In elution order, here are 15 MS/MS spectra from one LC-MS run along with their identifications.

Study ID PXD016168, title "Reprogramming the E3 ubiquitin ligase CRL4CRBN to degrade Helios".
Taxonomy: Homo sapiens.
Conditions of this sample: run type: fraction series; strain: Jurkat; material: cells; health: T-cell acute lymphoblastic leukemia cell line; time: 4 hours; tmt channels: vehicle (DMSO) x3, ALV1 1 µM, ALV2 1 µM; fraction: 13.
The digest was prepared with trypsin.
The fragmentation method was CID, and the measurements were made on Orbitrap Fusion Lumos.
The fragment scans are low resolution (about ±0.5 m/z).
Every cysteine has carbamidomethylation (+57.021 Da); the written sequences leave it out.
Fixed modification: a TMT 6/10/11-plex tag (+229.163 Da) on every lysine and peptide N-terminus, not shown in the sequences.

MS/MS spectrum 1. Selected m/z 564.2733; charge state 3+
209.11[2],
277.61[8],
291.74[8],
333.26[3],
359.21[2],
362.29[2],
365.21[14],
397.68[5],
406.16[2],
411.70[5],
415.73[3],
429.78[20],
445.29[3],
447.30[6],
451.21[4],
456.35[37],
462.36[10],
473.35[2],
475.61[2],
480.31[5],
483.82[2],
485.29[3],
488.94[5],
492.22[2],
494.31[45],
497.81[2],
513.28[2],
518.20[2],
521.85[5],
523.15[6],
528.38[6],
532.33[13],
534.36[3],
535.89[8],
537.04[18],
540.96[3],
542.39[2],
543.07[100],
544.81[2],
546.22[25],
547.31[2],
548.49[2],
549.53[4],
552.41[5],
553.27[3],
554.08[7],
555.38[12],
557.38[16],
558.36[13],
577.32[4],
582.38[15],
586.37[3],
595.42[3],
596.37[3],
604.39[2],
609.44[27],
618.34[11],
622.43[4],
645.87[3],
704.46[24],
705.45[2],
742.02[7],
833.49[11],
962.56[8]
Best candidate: QSHM[Oxidation]EEFTPPSR (very strong)
Protein match: Pre-mRNA cleavage complex 2 protein Pcf11 (PCF11, O94913)
Order not fixed by the main ion series: Q1-S2, P10-R12
Ion assignments: {"291.74": "b3 2+", "359.21": "y3", "365.21": "b4 2+", "429.78": "b5 2+", "445.29": "b2", "456.35": "y4", "494.31": "b6 2+", "546.22": "y9-H2O 2+", "555.38": "y9 2+", "557.38": "y5", "582.38": "b3", "609.44": "b8-H2O 2+", "618.34": "b8 2+", "704.46": "y6", "705.45": "y6 13C", "833.49": "y7", "962.56": "y8"}

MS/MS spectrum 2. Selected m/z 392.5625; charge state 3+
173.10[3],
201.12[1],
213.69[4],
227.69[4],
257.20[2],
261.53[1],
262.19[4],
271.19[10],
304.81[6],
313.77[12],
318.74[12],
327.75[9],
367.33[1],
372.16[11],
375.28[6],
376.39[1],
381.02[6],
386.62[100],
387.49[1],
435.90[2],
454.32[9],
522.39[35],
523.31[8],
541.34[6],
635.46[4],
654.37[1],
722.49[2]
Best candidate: SHSIFSIR (very strong)
Protein match: Kinesin-like protein KIF20A (KIF20A, O95235)
Order not fixed by the main ion series: S1-H2, S6-R8
Ion assignments: {"227.69": "b2 2+", "271.19": "y2-NH3 or b3 2+", "327.75": "b4 2+", "375.28": "y3", "376.39": "y3 13C", "386.62": "precursor-H2O 3+", "454.32": "b2", "522.39": "y4", "541.34": "b3", "635.46": "y5", "654.37": "b4", "722.49": "y6"}

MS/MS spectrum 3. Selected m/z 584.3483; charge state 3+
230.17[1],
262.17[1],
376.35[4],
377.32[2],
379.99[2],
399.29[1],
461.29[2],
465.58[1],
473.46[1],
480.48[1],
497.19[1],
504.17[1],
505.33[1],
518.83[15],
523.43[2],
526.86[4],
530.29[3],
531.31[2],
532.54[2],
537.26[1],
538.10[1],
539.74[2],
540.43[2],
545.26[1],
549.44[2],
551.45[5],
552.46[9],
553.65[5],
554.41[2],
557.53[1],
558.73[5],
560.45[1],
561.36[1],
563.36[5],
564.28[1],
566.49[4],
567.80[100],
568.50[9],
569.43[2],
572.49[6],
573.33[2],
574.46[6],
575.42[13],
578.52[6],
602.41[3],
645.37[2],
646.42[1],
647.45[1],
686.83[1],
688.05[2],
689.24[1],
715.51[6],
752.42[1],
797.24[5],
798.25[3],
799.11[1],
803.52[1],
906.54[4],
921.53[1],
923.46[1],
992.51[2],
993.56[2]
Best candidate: KNGYDLPEK (very strong)
Protein match: RalBP1-associated Eps domain-containing protein 1 (REPS1, Q96D71)
Order not fixed by the main ion series: K1-G3, Y4-D5, P7-E8
Ion assignments: {"376.35": "y1", "379.99": "b3 2+", "518.83": "b5 2+", "566.49": "b6-H2O 2+", "575.42": "b6 2+", "578.52": "precursor-H2O 3+", "602.41": "y3", "715.51": "y4", "993.56": "y6"}

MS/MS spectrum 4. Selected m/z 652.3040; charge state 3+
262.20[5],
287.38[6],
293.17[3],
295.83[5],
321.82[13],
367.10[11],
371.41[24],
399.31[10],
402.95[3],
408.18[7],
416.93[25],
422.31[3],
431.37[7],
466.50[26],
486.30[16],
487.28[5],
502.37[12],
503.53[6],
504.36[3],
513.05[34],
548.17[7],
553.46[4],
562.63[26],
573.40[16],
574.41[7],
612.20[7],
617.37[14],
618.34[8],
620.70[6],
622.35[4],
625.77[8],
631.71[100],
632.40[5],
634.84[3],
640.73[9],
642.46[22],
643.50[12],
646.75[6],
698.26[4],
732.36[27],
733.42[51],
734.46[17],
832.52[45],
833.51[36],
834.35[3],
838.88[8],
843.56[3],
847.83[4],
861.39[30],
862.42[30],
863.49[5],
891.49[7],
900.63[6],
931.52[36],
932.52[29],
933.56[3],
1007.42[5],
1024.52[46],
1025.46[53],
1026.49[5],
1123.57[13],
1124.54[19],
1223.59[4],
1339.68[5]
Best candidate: NSAACVVYEDMSHSR (very strong)
Protein match: T-cell antigen CD7 (CD7, P09564)
Order not fixed by the main ion series: N1-A3, S14-R15
Ion assignments: {"262.20": "y2", "399.31": "y3", "416.93": "b6 2+", "422.31": "y7-H2O 2+", "466.50": "b7 2+", "486.30": "y4", "487.28": "y4 13C", "502.37": "b3", "513.05": "y8 2+", "553.46": "y9-H2O 2+", "562.63": "y9 2+", "573.40": "b4", "574.41": "b4 13C", "617.37": "y5", "732.36": "y6", "733.42": "b5", "734.46": "b5 13C", "832.52": "b6", "861.39": "y7", "931.52": "b7", "1007.42": "y8-NH3", "1024.52": "y8", "1123.57": "y9", "1223.59": "b9"}

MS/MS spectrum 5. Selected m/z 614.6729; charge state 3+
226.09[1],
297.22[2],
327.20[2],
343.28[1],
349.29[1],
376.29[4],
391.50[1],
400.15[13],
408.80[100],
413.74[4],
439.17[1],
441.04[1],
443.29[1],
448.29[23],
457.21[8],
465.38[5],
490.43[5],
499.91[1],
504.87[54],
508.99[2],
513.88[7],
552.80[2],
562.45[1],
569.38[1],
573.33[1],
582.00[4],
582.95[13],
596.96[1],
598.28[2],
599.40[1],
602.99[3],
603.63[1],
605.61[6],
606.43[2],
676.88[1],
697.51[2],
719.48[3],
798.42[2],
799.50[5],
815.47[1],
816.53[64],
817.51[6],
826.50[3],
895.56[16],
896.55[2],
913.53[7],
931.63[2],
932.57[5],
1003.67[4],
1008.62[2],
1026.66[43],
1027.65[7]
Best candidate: LPEQESLPNDNK (very strong)
Protein match: Kinesin-like protein KIF18A (KIF18A, Q8NI77)
Order not fixed by the main ion series: L1-E5, N9-D10
Ion assignments: {"376.29": "y1", "408.80": "y5 2+", "448.29": "b6-H2O 2+", "457.21": "b6 2+", "465.38": "y6 2+", "490.43": "y2", "504.87": "b7-H2O 2+", "508.99": "y7 2+", "513.88": "b7 2+", "719.48": "y4", "799.50": "y5-NH3", "816.53": "y5", "817.51": "y5 13C", "826.50": "b5", "895.56": "b6-H2O", "913.53": "b6", "1026.66": "b7", "1027.65": "b7 13C"}

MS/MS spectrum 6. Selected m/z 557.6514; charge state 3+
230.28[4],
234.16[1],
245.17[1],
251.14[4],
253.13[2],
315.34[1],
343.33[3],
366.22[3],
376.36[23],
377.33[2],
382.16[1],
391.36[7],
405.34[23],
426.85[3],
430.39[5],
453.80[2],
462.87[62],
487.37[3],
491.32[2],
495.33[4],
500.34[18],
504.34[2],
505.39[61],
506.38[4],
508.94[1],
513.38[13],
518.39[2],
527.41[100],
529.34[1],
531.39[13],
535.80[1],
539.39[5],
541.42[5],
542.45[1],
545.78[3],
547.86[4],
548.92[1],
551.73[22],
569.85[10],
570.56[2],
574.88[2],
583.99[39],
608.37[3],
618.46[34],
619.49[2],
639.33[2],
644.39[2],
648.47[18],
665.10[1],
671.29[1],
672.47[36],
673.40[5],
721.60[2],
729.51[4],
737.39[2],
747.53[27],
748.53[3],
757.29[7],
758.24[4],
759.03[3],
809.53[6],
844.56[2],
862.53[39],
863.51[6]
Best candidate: LSELHDEIEK (very strong)
Protein match: Centriolin (CNTRL, Q7Z7A1)
Order not fixed by the main ion series: E3-L4
Ion assignments: {"343.33": "b1", "376.36": "y1", "377.33": "y1 13C", "405.34": "b5 2+", "430.39": "b2", "462.87": "b6 2+", "487.37": "y2-H2O", "500.34": "y6 2+", "505.39": "y2", "506.38": "y2 13C", "527.41": "b7 2+", "531.39": "a3", "541.42": "b3-H2O", "542.45": "b3-H2O 13C", "551.73": "precursor-H2O 3+", "583.99": "b8 2+", "618.46": "y3", "619.49": "y3 13C", "648.47": "b9 2+", "672.47": "b4", "673.40": "b4 13C", "729.51": "y4-H2O", "747.53": "y4", "748.53": "y4 13C", "809.53": "b5", "862.53": "y5", "863.51": "y5 13C"}

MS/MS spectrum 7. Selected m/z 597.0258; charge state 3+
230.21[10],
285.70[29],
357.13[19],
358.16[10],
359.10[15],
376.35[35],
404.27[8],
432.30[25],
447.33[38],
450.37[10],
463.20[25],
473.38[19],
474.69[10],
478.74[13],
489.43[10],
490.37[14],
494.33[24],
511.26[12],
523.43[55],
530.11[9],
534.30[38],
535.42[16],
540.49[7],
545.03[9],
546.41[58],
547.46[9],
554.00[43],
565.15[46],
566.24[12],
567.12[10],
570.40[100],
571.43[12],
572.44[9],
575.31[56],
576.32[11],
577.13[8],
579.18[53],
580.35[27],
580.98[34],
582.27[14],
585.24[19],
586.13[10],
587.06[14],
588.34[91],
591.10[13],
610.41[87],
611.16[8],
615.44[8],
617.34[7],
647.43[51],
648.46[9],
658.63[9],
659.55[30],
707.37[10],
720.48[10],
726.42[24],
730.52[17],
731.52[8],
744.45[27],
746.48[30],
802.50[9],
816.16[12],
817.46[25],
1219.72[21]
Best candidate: VVDNSPPPALPPK (very strong)
Protein match: Rap guanine nucleotide exchange factor 1 (RAPGEF1, Q13905)
Order not fixed by the main ion series: V1-S5, P7-A9
Ion assignments: {"285.70": "y3 2+", "376.35": "y1", "473.38": "y2", "474.69": "y7 2+", "523.43": "y8 2+", "545.03": "b9-H2O 2+", "554.00": "b9 2+", "570.40": "y3", "571.43": "y3 13C", "591.10": "precursor-H2O 3+", "610.41": "b10 2+", "707.37": "b12 2+", "726.42": "b5-H2O", "744.45": "b5", "1219.72": "b10"}

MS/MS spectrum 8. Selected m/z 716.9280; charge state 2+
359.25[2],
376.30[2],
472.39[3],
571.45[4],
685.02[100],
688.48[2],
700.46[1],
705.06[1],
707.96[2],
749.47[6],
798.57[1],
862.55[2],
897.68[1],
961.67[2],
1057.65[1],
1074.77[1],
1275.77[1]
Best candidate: EIVLPM[Oxidation]EK (strong)
Protein match: Rab GTPase-binding effector protein 2 (RABEP2, Q9H5N1)
Order not fixed by the main ion series: E1-I2, P5-E7
Ion assignments: {"376.30": "y1", "472.39": "b2", "571.45": "b3", "707.96": "precursor-H2O 2+", "749.47": "y4", "862.55": "y5"}

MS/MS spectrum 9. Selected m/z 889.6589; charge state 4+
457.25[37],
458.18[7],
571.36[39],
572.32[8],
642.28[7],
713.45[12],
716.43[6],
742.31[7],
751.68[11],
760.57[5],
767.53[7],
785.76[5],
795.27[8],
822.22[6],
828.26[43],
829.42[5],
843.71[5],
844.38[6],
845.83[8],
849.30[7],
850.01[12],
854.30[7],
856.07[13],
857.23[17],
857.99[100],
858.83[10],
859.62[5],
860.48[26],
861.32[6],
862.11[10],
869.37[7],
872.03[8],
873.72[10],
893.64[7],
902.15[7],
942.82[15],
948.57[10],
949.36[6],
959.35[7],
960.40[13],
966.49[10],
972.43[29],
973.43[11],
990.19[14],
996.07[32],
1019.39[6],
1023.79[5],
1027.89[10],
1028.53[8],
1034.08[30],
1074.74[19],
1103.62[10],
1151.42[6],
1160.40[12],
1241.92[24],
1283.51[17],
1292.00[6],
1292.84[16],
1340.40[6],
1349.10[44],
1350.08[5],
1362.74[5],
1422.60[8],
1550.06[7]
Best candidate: DLDGTCSLHTTASTLDDDGNYTIM[Oxidation]AANPQGR (very strong)
Protein match: Palladin (PALLD, Q8WX93)
Order not fixed by the main ion series: D1-T5, C6-A12, T14-L15, D16-N20, T22-I23, P28-R31
Ion assignments: {"457.25": "y4", "458.18": "y4 13C", "571.36": "y5", "572.32": "y5 13C", "642.28": "y6", "713.45": "y7", "751.68": "b12 2+", "795.27": "b13 2+", "860.48": "y8", "861.32": "y8 13C", "902.15": "b15 2+", "942.82": "y26 3+", "960.40": "b7-H2O", "1074.74": "b18 2+ or y10", "1160.40": "b20 2+", "1241.92": "b21 2+", "1349.10": "b23 2+"}

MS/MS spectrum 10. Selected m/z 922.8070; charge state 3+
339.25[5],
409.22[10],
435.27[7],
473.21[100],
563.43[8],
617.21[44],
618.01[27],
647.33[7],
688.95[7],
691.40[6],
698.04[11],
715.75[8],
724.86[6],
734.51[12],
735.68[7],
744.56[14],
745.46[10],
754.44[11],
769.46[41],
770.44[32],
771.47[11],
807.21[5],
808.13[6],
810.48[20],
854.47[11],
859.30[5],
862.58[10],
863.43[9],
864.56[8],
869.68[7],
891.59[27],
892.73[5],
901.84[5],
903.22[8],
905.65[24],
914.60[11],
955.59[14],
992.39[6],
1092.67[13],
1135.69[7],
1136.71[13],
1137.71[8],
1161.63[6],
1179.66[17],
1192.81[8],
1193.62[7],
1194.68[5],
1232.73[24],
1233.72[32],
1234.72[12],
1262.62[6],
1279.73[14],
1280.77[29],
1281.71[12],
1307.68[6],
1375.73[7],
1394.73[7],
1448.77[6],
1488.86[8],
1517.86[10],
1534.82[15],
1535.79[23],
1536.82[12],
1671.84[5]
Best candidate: YDLIQNSESPASPPVAVPHSWSR (strong)
Protein match: Trinucleotide repeat-containing gene 6C protein (TNRC6C, Q9HCJ0)
Order not fixed by the main ion series: Y1-I4, N6-E8, A11-S12, P14-V15, A16-V17, P18-R23
Ion assignments: {"617.21": "y11 2+", "688.95": "b10 2+", "734.51": "b4", "735.68": "b4 13C", "744.56": "y14 2+", "769.46": "y6", "862.58": "b5", "905.65": "b15-H2O 2+", "914.60": "b15 2+", "1135.69": "y10", "1192.81": "b8", "1193.62": "b8 13C", "1232.73": "y11", "1262.62": "b9-NH3", "1279.73": "b9", "1534.82": "b12"}

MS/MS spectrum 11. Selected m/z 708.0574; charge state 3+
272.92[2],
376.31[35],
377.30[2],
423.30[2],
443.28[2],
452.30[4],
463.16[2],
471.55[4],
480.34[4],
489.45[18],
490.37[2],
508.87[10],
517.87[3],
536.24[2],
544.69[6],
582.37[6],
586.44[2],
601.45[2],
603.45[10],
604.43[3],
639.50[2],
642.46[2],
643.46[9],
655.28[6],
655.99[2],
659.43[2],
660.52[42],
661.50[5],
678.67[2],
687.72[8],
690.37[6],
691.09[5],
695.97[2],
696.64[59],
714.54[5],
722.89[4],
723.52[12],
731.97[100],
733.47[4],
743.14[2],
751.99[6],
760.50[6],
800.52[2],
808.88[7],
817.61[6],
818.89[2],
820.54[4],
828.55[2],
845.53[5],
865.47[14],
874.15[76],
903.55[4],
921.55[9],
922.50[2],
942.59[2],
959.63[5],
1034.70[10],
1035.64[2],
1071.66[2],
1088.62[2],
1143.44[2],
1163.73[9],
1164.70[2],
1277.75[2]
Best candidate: FLNESTLENNAGNLK (very strong)
Protein match: Zinc finger protein 654 (ZNF654, Q8IZM8)
Order not fixed by the main ion series: F1-E4
Ion assignments: {"376.31": "y1", "480.34": "y7 2+", "489.45": "y2", "508.87": "b7-H2O 2+", "517.87": "b7 2+", "582.37": "b8 2+", "603.45": "y3", "642.46": "y4-H2O", "643.46": "y4-NH3 or y10-NH3 2+", "660.52": "y4", "661.50": "y4 13C", "687.72": "b10-H2O 2+", "696.64": "b10 2+", "714.54": "y5-NH3", "731.97": "b11 2+", "733.47": "b4", "820.54": "b5", "845.53": "y6", "874.15": "b14 2+", "903.55": "b6-H2O", "921.55": "b6", "922.50": "b6 13C", "942.59": "y7-NH3", "959.63": "y7", "1034.70": "b7", "1035.64": "b7 13C", "1071.66": "y8-NH3", "1163.73": "b8", "1164.70": "b8 13C", "1277.75": "b9"}

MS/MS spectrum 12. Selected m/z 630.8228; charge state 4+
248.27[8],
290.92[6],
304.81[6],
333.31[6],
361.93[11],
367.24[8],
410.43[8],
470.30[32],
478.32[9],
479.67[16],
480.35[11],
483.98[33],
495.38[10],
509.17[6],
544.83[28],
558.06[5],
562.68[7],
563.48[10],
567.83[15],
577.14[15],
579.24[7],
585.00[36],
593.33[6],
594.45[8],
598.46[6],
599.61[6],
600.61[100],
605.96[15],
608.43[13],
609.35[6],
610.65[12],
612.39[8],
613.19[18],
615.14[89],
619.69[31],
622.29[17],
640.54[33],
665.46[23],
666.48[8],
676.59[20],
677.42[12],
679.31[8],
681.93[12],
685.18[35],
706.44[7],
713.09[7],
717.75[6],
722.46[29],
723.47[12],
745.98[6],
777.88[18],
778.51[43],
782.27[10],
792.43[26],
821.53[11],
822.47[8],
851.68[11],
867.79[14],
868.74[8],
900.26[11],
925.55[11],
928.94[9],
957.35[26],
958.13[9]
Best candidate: HQLGGPM[Oxidation]WAEPIHDLDFVGR (very strong)
Protein match: tRNA (guanine(26)-N(2))-dimethyltransferase (TRMT1, Q9NXH9)
Order not fixed by the main ion series: P11-I12, F17-R20
Ion assignments: {"248.27": "b2 2+", "304.81": "b3 2+", "333.31": "b4 2+", "361.93": "b5 2+", "367.24": "b1", "410.43": "b6 2+", "478.32": "y4", "483.98": "b7 2+", "495.38": "b2", "577.14": "b8 2+", "585.00": "y10 2+", "593.33": "y5", "600.61": "y15 3+", "605.96": "b14 3+", "608.43": "b3", "609.35": "b3 13C", "612.39": "b9 2+", "619.69": "y16 3+", "640.54": "y11-H2O 2+", "665.46": "b4", "666.48": "b4 13C", "681.93": "b16 3+", "685.18": "y12 2+", "706.44": "y6", "722.46": "b5", "723.47": "b5 13C", "777.88": "y13 2+", "782.27": "b12 2+", "821.53": "y7", "822.47": "y7 13C", "851.68": "y14 2+", "900.26": "y15 2+", "928.94": "y16 2+", "957.35": "y17 2+"}

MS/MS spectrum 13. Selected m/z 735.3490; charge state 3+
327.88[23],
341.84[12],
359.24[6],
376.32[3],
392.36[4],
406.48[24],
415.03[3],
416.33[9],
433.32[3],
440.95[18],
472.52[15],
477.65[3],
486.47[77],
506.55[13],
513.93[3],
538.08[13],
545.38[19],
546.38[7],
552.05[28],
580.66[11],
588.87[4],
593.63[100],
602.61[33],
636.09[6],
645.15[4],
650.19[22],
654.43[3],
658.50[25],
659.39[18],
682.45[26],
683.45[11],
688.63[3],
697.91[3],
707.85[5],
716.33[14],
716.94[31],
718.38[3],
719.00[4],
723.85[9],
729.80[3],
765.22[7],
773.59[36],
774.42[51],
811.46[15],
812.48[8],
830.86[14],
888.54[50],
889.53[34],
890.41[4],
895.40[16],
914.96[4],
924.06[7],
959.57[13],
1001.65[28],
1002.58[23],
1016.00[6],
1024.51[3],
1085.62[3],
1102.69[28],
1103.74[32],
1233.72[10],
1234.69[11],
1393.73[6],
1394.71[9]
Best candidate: EWHECMTLDDLEQLR (very strong)
Protein match: DNA ligase 4 (LIG4, P49917)
Order not fixed by the main ion series: W2-H3, L11-E12, Q13-R15
Ion assignments: {"341.84": "b3 2+", "359.24": "b1", "406.48": "b4 2+", "416.33": "y3", "486.47": "b5 2+", "545.38": "y4 or b2", "552.05": "y9 2+ or b6 2+", "593.63": "b7-H2O 2+", "602.61": "b7 2+", "654.43": "a3", "658.50": "y5", "682.45": "b3", "683.45": "b3 13C", "716.33": "b9 2+", "773.59": "y6", "811.46": "b4", "812.48": "b4 13C", "830.86": "y13 2+ or b11 2+", "888.54": "y7", "889.53": "y7 13C", "1001.65": "y8", "1102.69": "y9", "1233.72": "y10", "1393.73": "y11"}

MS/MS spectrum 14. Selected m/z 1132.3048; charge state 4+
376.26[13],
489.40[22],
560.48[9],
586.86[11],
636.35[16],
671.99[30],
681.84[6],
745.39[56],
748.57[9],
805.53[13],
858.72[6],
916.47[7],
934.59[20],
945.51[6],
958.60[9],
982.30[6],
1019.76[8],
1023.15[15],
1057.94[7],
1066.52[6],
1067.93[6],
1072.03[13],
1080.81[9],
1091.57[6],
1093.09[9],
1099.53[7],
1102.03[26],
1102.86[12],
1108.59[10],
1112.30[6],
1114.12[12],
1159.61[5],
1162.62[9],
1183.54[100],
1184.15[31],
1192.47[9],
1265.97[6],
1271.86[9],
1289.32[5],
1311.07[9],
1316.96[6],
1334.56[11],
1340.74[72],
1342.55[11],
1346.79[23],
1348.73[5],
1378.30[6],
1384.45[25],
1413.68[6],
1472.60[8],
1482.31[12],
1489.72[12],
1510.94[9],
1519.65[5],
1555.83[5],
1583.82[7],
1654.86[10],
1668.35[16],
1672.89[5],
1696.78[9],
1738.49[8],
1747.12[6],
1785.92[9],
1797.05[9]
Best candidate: SNHQEFEAVAM[Oxidation]PESLESAYPEGSQVGSEVGTVEGSTALK (very strong)
Protein match: Transcription termination factor 1 (TTF1, Q15361)
Order not fixed by the main ion series: S1-A8, P12-E13, S14-L15, P20-V25, S27-V29, T31-V32, S35-T36
Ion assignments: {"376.26": "y1", "489.40": "y2", "560.48": "y3", "586.86": "b8 2+", "636.35": "b9 2+", "671.99": "b10 2+", "745.39": "b11 2+", "748.57": "y5", "805.53": "y6", "858.72": "b13 2+", "916.47": "y7-H2O", "934.59": "y7", "958.60": "b15 2+", "1023.15": "b16 2+", "1066.52": "b17 2+", "1072.03": "y20-H2O 2+", "1102.03": "b18 2+", "1162.62": "y21 2+", "1183.54": "b19 2+", "1342.55": "b10", "1472.60": "b11-NH3", "1482.31": "b25 2+", "1489.72": "b11", "1510.94": "b26 2+", "1583.82": "y29-H2O 2+", "1668.35": "b29 2+", "1696.78": "b30 2+", "1738.49": "b31-H2O 2+", "1797.05": "b32 2+"}

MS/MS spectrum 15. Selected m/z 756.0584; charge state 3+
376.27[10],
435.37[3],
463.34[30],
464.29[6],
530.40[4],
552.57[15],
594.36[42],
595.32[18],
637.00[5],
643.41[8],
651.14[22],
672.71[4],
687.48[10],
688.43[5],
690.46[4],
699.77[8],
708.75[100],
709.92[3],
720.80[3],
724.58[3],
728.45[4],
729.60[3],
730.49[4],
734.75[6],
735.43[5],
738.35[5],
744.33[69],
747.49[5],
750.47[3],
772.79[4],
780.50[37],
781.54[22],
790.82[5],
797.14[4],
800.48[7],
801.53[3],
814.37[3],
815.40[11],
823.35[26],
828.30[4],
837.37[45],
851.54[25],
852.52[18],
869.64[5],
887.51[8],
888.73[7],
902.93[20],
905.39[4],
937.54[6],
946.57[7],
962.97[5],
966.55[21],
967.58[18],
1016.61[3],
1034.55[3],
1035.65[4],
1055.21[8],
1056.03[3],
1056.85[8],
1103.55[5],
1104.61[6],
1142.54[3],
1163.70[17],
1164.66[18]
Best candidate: IGSAELSFEHDAWMSK (very strong)
Protein match: Trafficking protein particle complex subunit 11 (TRAPPC11, Q7Z392)
Order not fixed by the main ion series: I1-E5
Ion assignments: {"376.27": "y1", "463.34": "y2", "464.29": "y2 13C", "552.57": "y7 2+", "594.36": "y3", "595.32": "y3 13C", "651.14": "b10 2+", "687.48": "b5", "688.43": "b5 13C", "690.46": "y9 2+", "708.75": "b11 2+", "744.33": "b12 2+", "780.50": "y4", "781.54": "y4 13C", "800.48": "b6", "801.53": "b6 13C", "837.37": "b13 2+", "851.54": "y5", "869.64": "b7-H2O", "887.51": "b7", "902.93": "b14 2+", "966.55": "y6", "1016.61": "b8-H2O", "1034.55": "b8", "1103.55": "y7", "1163.70": "b9"}